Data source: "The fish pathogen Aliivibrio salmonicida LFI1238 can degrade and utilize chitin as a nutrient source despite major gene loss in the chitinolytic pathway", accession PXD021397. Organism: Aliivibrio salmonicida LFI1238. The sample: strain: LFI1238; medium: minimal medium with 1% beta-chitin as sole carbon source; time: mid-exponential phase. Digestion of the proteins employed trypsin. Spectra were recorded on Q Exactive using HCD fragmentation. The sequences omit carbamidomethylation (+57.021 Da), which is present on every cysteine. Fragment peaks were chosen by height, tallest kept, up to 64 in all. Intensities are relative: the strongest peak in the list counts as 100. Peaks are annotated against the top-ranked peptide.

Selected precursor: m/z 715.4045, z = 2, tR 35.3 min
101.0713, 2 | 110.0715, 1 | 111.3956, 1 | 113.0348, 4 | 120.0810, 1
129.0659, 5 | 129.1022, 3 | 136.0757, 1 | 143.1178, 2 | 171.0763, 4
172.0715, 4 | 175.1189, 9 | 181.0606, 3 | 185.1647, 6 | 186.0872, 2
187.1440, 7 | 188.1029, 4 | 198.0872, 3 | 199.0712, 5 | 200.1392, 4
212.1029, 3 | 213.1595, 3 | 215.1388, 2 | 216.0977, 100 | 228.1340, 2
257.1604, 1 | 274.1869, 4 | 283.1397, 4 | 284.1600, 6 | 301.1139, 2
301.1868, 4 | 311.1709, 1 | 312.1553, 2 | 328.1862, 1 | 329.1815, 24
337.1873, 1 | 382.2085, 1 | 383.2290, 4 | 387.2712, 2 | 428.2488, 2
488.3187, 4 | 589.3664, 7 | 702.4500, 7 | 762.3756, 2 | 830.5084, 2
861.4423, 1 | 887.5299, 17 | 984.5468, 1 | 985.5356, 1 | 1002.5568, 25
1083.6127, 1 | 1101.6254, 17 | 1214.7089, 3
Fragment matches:
175.1189	y_1 +R
274.1869	y_2 +V
387.2712	y_3 +I
488.3187	y_4 +T
589.3664	y_5 +T
702.4500	y_6 +L
830.5084	y_7 +Q
887.5299	y_8 +G
1002.5568	y_9 +D
1101.6254	y_10 +V
1214.7089	y_11 +I
216.0977	b_2 +TN
329.1815	b_3 +I
428.2488	b_4 +V
257.1604	y_2-NH3
984.5468	y_9-H2O
985.5356	y_9-NH3
1083.6127	y_10-H2O
198.0872	b_2-H2O
199.0712	b_2-NH3
311.1709	b_3-H2O
312.1553	b_3-NH3
188.1029	a_2
301.1868	a_3
185.1647	internal-IV-CO
186.0872	internal-GQ
187.1440	internal-LT-CO
200.1392	internal-NI-CO
213.1595	internal-IV
215.1388	internal-LT
228.1340	internal-NI
301.1139	internal-DGQ
328.1862	internal-IVD
101.0713	Imm-Q
Ranked matches:
* TNIVDGQLTTIVR	near certain, 99%
Monoisotopic mass: 1428.7936 Da | Precursor error: +0.6 ppm | Share of listed intensity explained: 84% | Bond coverage: 11 of 12 | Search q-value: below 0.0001 | From protein: Chemotaxis protein CheA (cheA, B6EJB7) | Protein's organism: Aliivibrio salmonicida | Measured neutral mass: 1428.794 Da | Order not fixed by the main ion series: T1-N2